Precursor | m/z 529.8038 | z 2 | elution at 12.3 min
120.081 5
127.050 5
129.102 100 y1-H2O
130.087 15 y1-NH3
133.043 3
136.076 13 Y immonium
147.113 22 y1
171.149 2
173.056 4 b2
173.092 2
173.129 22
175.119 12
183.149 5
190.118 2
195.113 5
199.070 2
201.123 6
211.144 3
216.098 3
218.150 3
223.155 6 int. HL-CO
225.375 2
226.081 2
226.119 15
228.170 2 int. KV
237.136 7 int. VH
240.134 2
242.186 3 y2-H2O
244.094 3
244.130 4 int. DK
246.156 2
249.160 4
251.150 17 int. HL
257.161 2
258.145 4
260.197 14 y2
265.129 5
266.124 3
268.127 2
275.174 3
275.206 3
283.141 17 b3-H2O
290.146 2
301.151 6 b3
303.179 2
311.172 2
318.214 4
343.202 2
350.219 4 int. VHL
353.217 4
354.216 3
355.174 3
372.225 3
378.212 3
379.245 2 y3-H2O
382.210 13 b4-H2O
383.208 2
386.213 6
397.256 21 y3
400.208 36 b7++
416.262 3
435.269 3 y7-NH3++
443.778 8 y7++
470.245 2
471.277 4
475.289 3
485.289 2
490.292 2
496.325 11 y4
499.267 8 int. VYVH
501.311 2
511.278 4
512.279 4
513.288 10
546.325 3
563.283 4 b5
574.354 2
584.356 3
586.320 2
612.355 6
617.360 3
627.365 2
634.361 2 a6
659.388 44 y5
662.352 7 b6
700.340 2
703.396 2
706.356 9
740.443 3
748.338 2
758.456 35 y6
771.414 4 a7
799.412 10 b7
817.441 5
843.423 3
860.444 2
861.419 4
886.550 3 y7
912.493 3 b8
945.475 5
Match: GDKVYVHLK (99%)
Elemental formula: C49H79N13O13
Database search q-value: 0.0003
Source protein: Ceruloplasmin (CP, P00450)
Taxon: Homo sapiens
Peptide ends: one end was not made by the enzyme
Order not fixed by the main ion series: G1-D2

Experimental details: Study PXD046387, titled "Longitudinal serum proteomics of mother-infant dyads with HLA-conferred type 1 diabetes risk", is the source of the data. Sample from Homo sapiens. Sample conditions: material: serum; clinical group: HLA-conferred type 1 diabetes risk; time: time of delivery. The protease used was trypsin. The spectra come from Q Exactive HF, and fragmentation was by HCD.